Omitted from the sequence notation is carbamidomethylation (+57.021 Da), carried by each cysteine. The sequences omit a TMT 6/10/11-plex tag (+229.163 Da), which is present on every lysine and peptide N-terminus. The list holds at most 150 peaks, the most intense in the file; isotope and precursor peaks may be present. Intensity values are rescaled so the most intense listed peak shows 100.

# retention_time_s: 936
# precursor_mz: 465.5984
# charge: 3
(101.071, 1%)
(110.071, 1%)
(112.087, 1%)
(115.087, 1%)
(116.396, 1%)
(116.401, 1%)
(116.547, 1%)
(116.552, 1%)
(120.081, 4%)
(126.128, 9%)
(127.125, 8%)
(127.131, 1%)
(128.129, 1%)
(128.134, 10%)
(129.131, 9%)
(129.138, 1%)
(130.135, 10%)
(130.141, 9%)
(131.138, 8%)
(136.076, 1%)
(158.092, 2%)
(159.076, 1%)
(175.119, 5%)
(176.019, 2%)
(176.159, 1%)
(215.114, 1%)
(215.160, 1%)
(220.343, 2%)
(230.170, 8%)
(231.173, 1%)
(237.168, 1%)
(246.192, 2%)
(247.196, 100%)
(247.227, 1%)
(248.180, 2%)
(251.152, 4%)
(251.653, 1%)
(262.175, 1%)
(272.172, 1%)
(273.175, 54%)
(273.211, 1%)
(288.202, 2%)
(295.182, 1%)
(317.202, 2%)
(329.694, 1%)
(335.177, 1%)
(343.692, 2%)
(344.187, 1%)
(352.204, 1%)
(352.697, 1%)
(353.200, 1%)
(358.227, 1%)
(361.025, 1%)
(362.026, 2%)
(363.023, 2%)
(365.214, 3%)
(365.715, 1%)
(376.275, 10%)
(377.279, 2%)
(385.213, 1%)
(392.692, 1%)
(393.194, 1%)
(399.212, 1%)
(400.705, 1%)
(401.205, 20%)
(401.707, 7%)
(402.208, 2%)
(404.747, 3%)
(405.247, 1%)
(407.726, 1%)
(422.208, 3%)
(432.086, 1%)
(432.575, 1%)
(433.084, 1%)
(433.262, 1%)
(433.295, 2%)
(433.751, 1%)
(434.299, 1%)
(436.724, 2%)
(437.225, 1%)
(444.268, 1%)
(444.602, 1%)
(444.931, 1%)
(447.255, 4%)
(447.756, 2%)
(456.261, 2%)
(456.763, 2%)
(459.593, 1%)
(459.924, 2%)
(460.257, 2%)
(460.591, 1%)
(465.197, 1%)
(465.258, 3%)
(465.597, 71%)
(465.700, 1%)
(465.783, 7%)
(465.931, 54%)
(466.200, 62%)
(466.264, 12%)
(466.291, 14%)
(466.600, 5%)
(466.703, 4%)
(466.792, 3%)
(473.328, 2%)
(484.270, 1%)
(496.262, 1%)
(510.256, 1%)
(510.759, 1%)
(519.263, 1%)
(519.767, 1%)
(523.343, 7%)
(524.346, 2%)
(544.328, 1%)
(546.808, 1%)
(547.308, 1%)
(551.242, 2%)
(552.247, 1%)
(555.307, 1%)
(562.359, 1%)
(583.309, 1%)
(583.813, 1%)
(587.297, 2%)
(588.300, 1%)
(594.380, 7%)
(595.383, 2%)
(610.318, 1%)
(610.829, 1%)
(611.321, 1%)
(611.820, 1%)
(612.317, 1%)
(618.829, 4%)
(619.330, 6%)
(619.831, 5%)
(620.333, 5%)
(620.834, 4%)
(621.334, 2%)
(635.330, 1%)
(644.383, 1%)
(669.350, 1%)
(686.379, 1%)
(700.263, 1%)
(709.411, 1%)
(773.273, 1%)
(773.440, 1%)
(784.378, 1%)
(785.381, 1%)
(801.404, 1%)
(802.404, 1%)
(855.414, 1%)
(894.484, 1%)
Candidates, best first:
1. RDANDAFK, probability 0.99
Mods: only the fixed ones
Calculated mass: 1393.7720 Da
Mass error: +1.0 ppm
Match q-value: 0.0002
Order not fixed by the main ion series: R1-D2, A3-N4
Fragment assignments: immonium R-NH3 (112.087); immonium F (120.081); reporter (126.128); reporter (127.125); reporter (127.131); reporter (128.129); reporter (128.134); reporter (129.131); reporter (129.138); reporter (130.135); reporter (130.141); reporter (131.138); cleaved tag (230.170); cleaved tag isotope (231.173); b2++ (251.152); b2++ isotope (251.653); y2++ (262.175); b4-NH3++ (335.177); b4++ (343.692); y1+ (376.275); y1+ isotope (377.279); b5-NH3++ (392.692); b5-NH3++ isotope (393.194); b5++ (401.205); b5++ isotope (401.707); b5++ 2nd isotope (402.208); b6++ (436.724); b6++ isotope (437.225); p-H2O+++ (459.593); p-NH3+++ (459.924); p-NH3+++ isotope (460.257); p-NH3+++ 2nd isotope (460.591); p+++ (465.597); p+++ isotope (465.931); p+++ 2nd isotope (466.264); p+++ 3rd isotope (466.600); b2-NH3+ (484.270); b7++ (510.256); b7++ isotope (510.759); y2+ (523.343); y2+ isotope (524.346); b3-NH3+ (555.307); y3+ (594.380); y3+ isotope (595.383); b4-NH3+ (669.350); b4+ (686.379); y4+ (709.411); b5-NH3+ (784.378); b5-NH3+ isotope (785.381); b5+ (801.404); b5+ isotope (802.404); b6-NH3+ (855.414); y6+ (894.484)

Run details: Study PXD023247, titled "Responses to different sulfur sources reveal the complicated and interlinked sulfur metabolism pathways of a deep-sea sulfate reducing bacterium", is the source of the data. The biological source of the sample is Oceanidesulfovibrio marinus. Conditions of this sample: run type: fraction series; strain: CS1; material: cells. Digest: trypsin. Spectra were recorded on Q Exactive Plus using HCD fragmentation.